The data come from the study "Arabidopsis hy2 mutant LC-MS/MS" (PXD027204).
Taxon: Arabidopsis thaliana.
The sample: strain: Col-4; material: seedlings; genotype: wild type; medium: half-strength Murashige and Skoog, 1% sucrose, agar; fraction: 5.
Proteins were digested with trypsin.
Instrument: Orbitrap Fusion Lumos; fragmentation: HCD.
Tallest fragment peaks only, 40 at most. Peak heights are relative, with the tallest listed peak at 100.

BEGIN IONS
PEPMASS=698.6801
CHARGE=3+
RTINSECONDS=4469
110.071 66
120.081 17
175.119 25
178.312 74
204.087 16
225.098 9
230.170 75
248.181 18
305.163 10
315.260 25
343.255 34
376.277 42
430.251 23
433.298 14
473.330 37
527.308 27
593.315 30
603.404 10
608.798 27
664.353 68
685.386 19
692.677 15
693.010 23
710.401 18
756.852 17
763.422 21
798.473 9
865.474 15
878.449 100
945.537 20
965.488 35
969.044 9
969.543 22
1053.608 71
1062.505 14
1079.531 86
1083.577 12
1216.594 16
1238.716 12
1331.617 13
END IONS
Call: (tmt)-AEYAVDHNN(-nh3)GTGALFFR - 70%
Peak identities: {"878.449": "b6", "1079.531": "y10", "230.170": "whole tag", "664.353": "b4", "110.071": "immonium H", "965.488": "y9", "593.315": "b3", "608.798": "y11^2+", "175.119": "y1", "693.010": "precursor-NH3^3+", "430.251": "b2", "763.422": "b5", "710.401": "y6", "756.852": "b13^2+", "120.081": "immonium F", "1216.594": "y11", "692.677": "precursor-H2O^3+", "1062.505": "y10-NH3", "1331.617": "y12", "305.163": "y2-NH3"}